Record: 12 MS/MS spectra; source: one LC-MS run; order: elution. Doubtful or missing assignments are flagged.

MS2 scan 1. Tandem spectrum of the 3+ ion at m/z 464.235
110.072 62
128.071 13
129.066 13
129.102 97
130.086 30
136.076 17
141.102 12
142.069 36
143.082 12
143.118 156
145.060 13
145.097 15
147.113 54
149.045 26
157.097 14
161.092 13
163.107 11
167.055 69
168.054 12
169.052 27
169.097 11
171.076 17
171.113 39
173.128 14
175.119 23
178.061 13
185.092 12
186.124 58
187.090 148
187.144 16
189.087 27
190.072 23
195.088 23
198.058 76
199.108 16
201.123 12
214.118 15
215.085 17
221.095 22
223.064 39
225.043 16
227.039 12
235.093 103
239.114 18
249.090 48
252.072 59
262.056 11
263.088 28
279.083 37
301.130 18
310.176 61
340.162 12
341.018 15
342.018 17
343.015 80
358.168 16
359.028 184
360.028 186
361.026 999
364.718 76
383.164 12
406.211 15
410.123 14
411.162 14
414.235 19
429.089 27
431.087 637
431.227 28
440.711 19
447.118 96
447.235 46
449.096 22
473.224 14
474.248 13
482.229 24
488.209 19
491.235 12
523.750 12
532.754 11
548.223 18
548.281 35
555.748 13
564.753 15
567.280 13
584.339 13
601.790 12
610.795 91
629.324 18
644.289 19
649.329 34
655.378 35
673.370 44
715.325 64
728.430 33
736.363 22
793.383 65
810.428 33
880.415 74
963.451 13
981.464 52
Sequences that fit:
1. AVSGEHHGPLC[Carbamidomethyl]VK 90%
Modifications: carbamidomethylation on C11 | Calculated mass: 1389.6823 Da | Neutral mass: 1389.683 Da
Fragment matches:
ion	m/z
H immonium	110.072
y1-18	129.102
y1-17	130.086
a2	143.118
y1	147.113
b2	171.113
y3	406.211
y8^2+	474.248
y10^2+	567.280
y11-18^2+	601.790
y11^2+	610.795
y6	673.370
y7	810.428
Likely interfering peptide: MMM[Oxidation]TSGSTTHYK/3 at m/z 464.20, with b2 263.088, y2 310.176, b3 410.123, y3 447.235, y4 548.281, y5 649.329, y6 736.363, y7 793.383, y8 880.415, y9 981.464

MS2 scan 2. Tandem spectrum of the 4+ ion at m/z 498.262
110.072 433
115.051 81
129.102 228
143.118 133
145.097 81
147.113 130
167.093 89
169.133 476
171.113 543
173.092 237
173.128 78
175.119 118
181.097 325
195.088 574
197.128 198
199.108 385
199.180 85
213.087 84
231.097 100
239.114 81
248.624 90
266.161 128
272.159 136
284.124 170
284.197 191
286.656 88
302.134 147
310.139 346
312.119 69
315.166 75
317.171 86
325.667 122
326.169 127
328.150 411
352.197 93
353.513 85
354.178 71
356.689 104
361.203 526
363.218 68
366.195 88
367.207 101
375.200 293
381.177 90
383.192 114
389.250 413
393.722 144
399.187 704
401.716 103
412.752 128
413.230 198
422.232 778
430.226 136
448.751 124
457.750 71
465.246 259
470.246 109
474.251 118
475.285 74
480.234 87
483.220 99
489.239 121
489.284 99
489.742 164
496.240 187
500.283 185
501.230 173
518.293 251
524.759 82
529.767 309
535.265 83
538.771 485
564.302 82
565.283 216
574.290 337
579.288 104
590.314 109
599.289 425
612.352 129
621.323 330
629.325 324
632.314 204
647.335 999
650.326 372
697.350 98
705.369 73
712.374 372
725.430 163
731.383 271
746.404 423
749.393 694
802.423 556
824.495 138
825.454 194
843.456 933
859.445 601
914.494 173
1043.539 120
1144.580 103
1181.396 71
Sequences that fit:
1. KHTPDAVPTEAPVEEK[GG]K 99%
Modifications: a diglycine remnant of ubiquitin on K16 | Calculated mass: 1989.0167 Da | Neutral mass: 1989.019 Da
Fragment matches:
ion	m/z
H immonium	110.072
y1-18	129.102
y1	147.113
internal-VP-28	169.133
internal-TP-18	181.097
internal-VP	197.128
internal-TP	199.108
internal-PD	213.087
internal-TE	231.097
internal-HT	239.114
b2	266.161
internal-PDA	284.124
internal-TEA	302.134
internal-PTE-18	310.139
y4-18^2+	315.166
b6^2+	325.667
internal-PVE	326.169
internal-PTE	328.150
b7-18^2+	366.195
b3	367.207
b7^2+	375.200
b11^3+	383.192
y2	389.250
internal-PTEA	399.187
y6-18^2+	413.230
y6^2+	422.232
y7^2+	457.750
b9-18^2+	465.246
b9^2+	474.251
internal-EEK[GG]-18	483.220
internal-PTEAP	496.240
y3-18	500.283
internal-EEK[GG]	501.230
y3	518.293
b10-18^2+	529.767
b10^2+	538.771
b11-18^2+	565.283
b11^2+	574.290
b5	579.288
y10^2+	621.323
y4-18	629.325
b6-18	632.314
y4	647.335
b6	650.326
internal-PVEEK[GG]	697.350
b7-18	731.383
y5	746.404
b7	749.393
y6	843.456
y7	914.494
y8	1043.539
y9	1144.580
Likely interfering peptide: VAIIEASHR/2 at m/z 498.28, with b2 171.113, y1 175.119, b3 284.197, y4 470.246, y5 599.289, y6 712.374, y7 825.454

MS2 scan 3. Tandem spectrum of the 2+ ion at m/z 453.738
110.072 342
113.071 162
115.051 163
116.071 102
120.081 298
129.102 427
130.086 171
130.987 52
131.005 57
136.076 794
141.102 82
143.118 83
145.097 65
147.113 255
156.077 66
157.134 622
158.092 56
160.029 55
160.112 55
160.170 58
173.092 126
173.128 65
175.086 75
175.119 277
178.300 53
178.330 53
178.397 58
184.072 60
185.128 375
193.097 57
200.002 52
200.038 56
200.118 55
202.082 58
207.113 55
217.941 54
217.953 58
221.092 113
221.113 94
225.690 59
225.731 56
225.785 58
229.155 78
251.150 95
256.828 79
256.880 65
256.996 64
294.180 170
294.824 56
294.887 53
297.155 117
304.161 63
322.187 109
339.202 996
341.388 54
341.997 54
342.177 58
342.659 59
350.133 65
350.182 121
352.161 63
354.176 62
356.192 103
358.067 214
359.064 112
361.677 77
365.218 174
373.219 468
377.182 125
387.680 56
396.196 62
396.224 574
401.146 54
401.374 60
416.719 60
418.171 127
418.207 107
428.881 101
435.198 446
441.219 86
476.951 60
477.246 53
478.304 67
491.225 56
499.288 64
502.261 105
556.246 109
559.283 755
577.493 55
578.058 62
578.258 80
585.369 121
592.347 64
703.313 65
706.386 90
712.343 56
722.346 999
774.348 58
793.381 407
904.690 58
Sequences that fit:
1. LAYGEPTR 99%
Modifications: none | Calculated mass: 905.4607 Da | Neutral mass: 905.461 Da
Fragment matches:
ion	m/z
Y immonium	136.076
a2	157.134
y1-17	158.092
y1	175.119
b2	185.128
internal-YGE	350.133
y3-17	356.192
y6^2+	361.677
y3	373.219
y4	502.261
y5	559.283
y6	722.346
y7	793.381

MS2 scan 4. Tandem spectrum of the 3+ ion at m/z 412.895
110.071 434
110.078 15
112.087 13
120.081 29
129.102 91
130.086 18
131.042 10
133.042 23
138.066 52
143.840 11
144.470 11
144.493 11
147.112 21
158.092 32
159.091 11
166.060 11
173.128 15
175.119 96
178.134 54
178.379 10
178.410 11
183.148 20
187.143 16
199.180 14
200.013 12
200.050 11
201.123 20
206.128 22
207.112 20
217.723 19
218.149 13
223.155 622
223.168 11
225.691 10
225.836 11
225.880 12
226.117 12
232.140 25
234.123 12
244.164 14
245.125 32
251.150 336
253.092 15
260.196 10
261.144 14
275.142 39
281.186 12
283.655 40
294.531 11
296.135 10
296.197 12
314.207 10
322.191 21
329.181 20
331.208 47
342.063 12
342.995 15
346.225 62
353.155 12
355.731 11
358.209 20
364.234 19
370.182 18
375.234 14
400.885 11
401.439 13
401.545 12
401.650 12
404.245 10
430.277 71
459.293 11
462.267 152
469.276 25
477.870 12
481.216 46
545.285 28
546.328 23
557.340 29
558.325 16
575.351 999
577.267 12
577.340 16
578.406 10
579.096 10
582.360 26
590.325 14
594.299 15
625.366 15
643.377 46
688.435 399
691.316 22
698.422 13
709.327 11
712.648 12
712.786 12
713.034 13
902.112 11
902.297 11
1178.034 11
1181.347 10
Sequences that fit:
1. SAHGQLPSIQAK 99%
Modifications: none | Calculated mass: 1235.6622 Da | Neutral mass: 1235.663 Da
Fragment matches:
ion	m/z
H immonium	110.071
y1-18	129.102
y1-17	130.086
y1	147.112
y2-17	201.123
y2	218.149
b3	296.135
y6^2+	322.191
y3-17	329.181
b4	353.155
y4	459.293
y9-18^2+	462.267
b5	481.216
y5	546.328
b6-17	577.267
b6	594.299
y6-18	625.366
y6	643.377
Likely interfering peptide: HILSLSR/2 at m/z 413.25, with y1 175.119, b2 251.150, b3 364.234, y3 375.234, y5 575.351, y6 688.435

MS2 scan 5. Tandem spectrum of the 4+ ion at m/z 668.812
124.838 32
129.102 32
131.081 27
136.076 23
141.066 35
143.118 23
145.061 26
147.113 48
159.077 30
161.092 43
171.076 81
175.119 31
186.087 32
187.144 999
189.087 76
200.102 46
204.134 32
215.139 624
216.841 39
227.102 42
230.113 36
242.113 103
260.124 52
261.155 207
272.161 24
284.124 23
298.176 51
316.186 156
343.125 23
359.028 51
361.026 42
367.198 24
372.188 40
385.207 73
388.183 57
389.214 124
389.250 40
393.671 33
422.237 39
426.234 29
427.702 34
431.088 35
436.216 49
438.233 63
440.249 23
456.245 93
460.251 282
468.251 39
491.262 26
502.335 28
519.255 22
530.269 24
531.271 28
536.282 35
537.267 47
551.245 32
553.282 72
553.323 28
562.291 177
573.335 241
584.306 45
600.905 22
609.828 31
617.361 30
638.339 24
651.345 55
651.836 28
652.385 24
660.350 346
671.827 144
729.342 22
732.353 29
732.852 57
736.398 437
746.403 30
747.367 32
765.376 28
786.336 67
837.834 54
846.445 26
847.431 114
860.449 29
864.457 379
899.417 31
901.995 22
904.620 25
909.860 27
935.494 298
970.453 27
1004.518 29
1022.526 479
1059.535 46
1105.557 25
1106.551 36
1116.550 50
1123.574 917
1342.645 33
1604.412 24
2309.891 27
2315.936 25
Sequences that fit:
1. VFHQC[Carbamidomethyl]NLAGTSDPEGPSEEDIK[GG]K 80%
2. VFHQC[Carbamidomethyl]NLAGTSDPEGPSEEDIKK[GG] 10%
Neutral mass: 2671.219 Da
Fragment matches for the first candidate:
ion	m/z
y1-18	129.102
y1	147.113
y2	389.250
b6^2+	393.671
y3	502.335
y8^2+	530.269
y4	617.361
y11^2+	671.827
y12^2+	729.342
y5	746.403
b6	786.336
b7	899.417
b8	970.453
y8	1059.535
y9	1116.550
y11	1342.645
Likely interfering peptide: TLTSAQYLAQGGK/2 at m/z 669.36, with y2 204.134, b2 215.139, y3 261.155, b3 316.186, y4 389.214, y5 460.251, y6 573.335, y7 736.398, b7 765.376, y8 864.457, y9 935.494, y10 1022.526, y11 1123.574

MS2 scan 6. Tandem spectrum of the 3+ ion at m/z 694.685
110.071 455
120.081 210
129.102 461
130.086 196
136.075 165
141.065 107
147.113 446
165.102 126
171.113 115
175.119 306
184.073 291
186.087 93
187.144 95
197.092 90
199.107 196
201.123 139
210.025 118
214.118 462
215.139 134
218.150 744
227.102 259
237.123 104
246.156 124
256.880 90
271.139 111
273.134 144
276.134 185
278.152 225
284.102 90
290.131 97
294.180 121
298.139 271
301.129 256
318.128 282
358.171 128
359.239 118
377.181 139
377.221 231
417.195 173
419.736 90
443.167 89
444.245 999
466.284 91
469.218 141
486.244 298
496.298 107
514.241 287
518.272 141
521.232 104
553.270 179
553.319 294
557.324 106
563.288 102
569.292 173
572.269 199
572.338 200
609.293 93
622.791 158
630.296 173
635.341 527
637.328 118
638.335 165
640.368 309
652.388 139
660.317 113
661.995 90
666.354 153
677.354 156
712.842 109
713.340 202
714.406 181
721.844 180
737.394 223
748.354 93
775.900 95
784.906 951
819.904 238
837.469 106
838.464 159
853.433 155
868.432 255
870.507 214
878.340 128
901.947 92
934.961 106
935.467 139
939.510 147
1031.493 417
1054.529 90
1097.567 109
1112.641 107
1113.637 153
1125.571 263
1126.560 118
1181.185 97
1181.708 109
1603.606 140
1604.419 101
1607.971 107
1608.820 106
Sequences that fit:
1. VNYHPNRFDTPTPVPEAK 99%
Modifications: none | Calculated mass: 2081.0330 Da | Neutral mass: 2081.033 Da
Fragment matches:
ion	m/z
H immonium	110.071
F immonium	120.081
y1-18	129.102
y1-17	130.086
Y immonium	136.075
y1	147.113
b2-17	197.092
y2-17	201.123
b2	214.118
y2	218.150
internal-PVP	294.180
internal-PEA	298.139
b3	377.181
y8^2+	419.736
y4	444.245
a4	486.244
b4	514.241
y15^3+	569.292
b9^2+	572.269
b10^2+	622.791
internal-PNRFD	630.296
y6	640.368
b12-18^2+	712.842
b12^2+	721.844
y14-18^2+	775.900
y14^2+	784.906
b14^2+	819.904
y8	838.464
y15^2+	853.433
b15^2+	868.432
y16^2+	934.961
y16^2+ isotope	935.467
y9	939.510

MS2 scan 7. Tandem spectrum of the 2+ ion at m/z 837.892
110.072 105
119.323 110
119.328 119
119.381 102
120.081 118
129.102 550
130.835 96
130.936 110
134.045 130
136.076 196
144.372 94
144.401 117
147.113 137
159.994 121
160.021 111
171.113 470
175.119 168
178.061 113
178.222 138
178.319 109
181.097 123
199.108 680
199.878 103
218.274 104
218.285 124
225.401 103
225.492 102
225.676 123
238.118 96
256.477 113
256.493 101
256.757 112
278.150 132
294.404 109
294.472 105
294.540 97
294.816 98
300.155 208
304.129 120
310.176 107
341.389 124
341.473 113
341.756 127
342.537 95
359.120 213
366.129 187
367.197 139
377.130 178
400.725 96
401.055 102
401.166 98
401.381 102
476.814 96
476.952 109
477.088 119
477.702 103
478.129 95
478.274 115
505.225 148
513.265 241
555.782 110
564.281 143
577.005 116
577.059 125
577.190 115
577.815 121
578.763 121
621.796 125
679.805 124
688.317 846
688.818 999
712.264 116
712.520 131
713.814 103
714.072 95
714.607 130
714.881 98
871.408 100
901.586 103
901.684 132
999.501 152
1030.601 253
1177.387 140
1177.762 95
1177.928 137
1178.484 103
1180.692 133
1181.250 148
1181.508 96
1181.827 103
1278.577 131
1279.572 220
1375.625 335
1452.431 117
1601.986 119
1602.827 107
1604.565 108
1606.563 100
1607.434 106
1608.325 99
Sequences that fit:
1. TPTPPGQWTGFKQDD 99%
Modifications: none | Calculated mass: 1673.7686 Da | Neutral mass: 1673.769 Da
Fragment matches:
ion	m/z
F immonium	120.081
y1	134.045
a2	171.113
b2-18	181.097
b2	199.108
b3	300.155
y3-18	359.120
y3	377.130
y4	505.225
y12-17^2+	679.805
y12^2+	688.317
y12^2+ isotope	688.818
y11	1278.577
y12	1375.625

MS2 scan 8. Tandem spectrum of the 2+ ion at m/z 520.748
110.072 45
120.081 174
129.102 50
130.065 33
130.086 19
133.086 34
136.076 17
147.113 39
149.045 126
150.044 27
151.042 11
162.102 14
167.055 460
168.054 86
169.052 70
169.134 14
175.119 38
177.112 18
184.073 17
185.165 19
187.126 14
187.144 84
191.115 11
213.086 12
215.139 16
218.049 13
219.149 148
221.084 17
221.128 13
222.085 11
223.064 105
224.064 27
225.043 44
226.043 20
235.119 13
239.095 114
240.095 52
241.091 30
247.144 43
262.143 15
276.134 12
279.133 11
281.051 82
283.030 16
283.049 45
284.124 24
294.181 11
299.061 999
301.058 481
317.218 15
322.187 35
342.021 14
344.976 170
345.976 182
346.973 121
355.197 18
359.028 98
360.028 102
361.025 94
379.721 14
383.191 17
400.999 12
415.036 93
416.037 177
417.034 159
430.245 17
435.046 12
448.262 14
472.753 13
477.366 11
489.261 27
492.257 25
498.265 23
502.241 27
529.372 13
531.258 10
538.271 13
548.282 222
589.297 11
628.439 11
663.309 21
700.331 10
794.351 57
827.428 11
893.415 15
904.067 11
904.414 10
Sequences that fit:
1. FVMDPEFR 90%
Modifications: none | Calculated mass: 1039.4797 Da | Neutral mass: 1039.481 Da
Fragment matches:
ion	m/z
F immonium	120.081
y1	175.119
a2	219.149
b2	247.144
y2	322.187
y4-17	531.258
y4	548.282
y5	663.309
y6	794.351
y7	893.415

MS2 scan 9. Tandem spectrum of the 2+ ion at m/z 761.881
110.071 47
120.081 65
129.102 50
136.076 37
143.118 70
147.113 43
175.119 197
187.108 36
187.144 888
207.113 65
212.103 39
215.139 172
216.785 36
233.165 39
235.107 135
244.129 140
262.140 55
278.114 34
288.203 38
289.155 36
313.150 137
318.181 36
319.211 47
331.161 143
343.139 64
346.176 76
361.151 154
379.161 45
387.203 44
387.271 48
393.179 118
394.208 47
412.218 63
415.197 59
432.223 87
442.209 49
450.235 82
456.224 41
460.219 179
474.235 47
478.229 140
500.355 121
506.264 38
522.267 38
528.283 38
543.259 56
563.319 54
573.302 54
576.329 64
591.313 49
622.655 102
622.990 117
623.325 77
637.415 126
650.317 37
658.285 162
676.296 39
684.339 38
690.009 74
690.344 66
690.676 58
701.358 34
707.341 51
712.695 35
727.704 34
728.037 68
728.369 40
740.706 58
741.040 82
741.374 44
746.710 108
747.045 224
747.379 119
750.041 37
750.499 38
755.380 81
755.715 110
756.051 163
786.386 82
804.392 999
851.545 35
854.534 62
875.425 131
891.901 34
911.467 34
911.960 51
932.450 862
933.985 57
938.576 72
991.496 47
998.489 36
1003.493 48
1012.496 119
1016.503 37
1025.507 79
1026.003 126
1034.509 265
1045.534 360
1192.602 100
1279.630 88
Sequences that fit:
1. SGVSFIGAPGGSIMDK 99%
Modifications: none | Calculated mass: 1521.7497 Da | Neutral mass: 1521.747 Da
Fragment matches:
ion	m/z
F immonium	120.081
y1-18	129.102
y1	147.113
internal-PGG	212.103
b3	244.129
y2	262.140
b4-18	313.150
internal-FIG	318.181
b4	331.161
y3	393.179
internal-PGGSI	412.218
a5	450.235
b5-18	460.219
b5	478.229
y4	506.264
internal-PGGSIM	543.259
a6	563.319
b6-18	573.302
b6	591.313
y6	650.317
b8-18	701.358
y7	707.341
y8-18	786.386
y8	804.392
y9	875.425
y10	932.450
y11	1045.534
y12	1192.602
y13	1279.630

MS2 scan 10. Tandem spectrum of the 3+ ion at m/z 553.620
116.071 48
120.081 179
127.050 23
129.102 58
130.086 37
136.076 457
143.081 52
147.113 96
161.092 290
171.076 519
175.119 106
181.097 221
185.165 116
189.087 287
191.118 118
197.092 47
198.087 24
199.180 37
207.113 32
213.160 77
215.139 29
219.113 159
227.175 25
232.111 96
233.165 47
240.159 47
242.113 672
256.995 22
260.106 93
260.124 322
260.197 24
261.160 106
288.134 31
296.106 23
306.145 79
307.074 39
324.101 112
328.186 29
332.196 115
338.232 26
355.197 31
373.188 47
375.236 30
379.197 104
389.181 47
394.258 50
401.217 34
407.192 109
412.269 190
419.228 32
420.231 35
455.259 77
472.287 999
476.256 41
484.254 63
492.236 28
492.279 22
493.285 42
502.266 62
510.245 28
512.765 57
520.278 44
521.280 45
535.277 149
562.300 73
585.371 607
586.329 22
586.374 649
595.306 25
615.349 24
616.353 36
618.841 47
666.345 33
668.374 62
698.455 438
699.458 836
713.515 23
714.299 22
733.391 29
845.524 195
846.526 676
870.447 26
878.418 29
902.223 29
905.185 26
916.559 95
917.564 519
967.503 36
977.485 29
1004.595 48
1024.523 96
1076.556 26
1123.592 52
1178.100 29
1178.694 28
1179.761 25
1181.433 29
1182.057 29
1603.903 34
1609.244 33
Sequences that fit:
1. YC[Carbamidomethyl]VLVGPHFYYLK 90%
Modifications: carbamidomethylation on C2 | Calculated mass: 1657.8327 Da | Neutral mass: 1657.838 Da
Fragment matches:
ion	m/z
F immonium	120.081
y1-18	129.102
y1-17	130.086
Y immonium	136.076
y1	147.113
y2	260.197
a2	296.106
b2	324.101
y7^2+	484.254
y8^2+	512.765
y9^2+	562.300
y10^2+	618.841
y11^2+	668.374
y5	733.391
y6	870.447
y7	967.503
y8	1024.523
y9	1123.592

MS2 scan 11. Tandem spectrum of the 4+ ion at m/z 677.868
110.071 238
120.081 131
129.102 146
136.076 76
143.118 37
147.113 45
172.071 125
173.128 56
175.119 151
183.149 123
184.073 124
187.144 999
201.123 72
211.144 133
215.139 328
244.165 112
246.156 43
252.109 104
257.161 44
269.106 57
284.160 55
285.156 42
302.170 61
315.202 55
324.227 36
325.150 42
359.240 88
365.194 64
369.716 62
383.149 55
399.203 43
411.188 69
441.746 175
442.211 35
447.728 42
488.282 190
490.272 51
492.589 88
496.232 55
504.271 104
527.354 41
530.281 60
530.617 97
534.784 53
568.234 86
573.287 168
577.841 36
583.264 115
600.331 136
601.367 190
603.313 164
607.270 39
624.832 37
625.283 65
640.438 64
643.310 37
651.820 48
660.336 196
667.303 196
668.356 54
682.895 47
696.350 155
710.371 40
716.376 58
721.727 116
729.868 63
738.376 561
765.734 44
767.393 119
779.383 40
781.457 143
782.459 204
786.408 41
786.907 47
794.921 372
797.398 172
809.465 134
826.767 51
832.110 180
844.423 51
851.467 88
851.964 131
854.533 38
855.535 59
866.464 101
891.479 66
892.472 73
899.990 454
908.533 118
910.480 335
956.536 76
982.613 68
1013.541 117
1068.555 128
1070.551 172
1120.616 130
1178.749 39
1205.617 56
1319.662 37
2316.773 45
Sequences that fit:
1. TLSLMHNIPLIGVNHC[Carbamidomethyl]VAHIEIAR 99%
Modifications: carbamidomethylation on C16 | Calculated mass: 2707.4414 Da | Neutral mass: 2707.443 Da
Fragment matches:
ion	m/z
H immonium	110.071
internal-LS-28	173.128
y1	175.119
internal-IP-28	183.149
a2	187.144
internal-LS	201.123
internal-IP	211.144
b2	215.139
y2	246.156
internal-HN	252.109
internal-MH	269.106
b3-18	284.160
b3	302.170
internal-IPL	324.227
y3	359.240
internal-HNI	365.194
y6^2+	369.716
internal-MHN	383.149
b7^2+	399.203
y4	488.282
y13^3+	492.589
internal-LMHN	496.232
b9^2+	504.271
y14^3+	530.281
y14^3+ isotope	530.617
y9^2+	534.784
y16^3+	600.331
y5	601.367
y10^2+	603.313
y11-17^2+	651.820
y11^2+	660.336
y19^3+	721.727
y13-17^2+	729.868
y13^2+	738.376
b7-18	779.383
y14-17^2+	786.408
y14-17^2+ isotope	786.907
y14^2+	794.921
b7	797.398
y7	809.465
y22^3+	832.110
y15^2+	851.467
y15^2+ isotope	851.964
y16-17^2+	891.479
b8-18	892.472
y16^2+	899.990
y8	908.533
b8	910.480
y17^2+	956.536
y9	1068.555
b10	1120.616
y10	1205.617
y11	1319.662
Likely interfering peptide: GNIGFVFTSGDLK/2 at m/z 677.85, with y1 147.113, b2 172.071, b3 285.156, y7 767.393, y8 866.464, y10 1070.551

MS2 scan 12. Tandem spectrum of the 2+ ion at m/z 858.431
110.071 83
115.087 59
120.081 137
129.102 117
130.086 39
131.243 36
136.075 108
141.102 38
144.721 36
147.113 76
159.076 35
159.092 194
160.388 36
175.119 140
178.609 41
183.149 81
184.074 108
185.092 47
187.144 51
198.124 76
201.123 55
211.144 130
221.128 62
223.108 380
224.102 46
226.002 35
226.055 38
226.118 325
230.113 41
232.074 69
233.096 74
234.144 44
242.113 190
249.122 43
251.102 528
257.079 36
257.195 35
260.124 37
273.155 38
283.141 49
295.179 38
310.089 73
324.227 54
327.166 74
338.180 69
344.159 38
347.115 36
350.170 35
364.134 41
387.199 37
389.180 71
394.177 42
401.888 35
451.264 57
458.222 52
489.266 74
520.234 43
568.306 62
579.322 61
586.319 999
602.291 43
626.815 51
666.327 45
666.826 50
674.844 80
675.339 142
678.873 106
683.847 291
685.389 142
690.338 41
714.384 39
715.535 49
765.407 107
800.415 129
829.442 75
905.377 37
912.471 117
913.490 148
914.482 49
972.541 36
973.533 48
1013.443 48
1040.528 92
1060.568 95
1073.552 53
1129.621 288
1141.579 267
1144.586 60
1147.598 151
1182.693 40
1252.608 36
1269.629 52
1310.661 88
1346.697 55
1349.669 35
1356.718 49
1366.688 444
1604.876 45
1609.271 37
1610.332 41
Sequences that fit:
1. SYVPQTQFWQLYR 99%
Modifications: none | Calculated mass: 1714.8467 Da | Neutral mass: 1714.847 Da
Fragment matches:
ion	m/z
F immonium	120.081
Y immonium	136.075
W immonium	159.092
y1	175.119
a2	223.108
b2	251.102
internal-PQT	327.166
y2	338.180
b3	350.170
y3	451.264
y4	579.322
internal-PQTQF	602.291
y10-18^2+	674.844
y10-17^2+	675.339
y10^2+	683.847
y5	765.407
y6	912.471
y7	1040.528
y8	1141.579
y9-17	1252.608
y9	1269.629
y10-17	1349.669
y10	1366.688

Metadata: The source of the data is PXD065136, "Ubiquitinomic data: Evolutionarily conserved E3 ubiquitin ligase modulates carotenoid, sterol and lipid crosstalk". Species sampled: Phaffia rhodozyma. Proteins were extracted from 12 h cultures in urea buffer, alkylated with iodoacetamide, digested with trypsin and desalted on C18. K-ε-GG peptides were enriched by antibody. Analysis used nanoLC C18 on a Q Exactive HF-X in positive mode, DDA top20 with HCD. Conditions of this sample: strain: CBS 6938; material: cells; time: 12 h culture; extract: K-ε-GG ubiquitin remnant peptide enrichment. Proteins were subjected to digestion with trypsin. The spectra come from Q Exactive HF-X, and fragmentation was by HCD.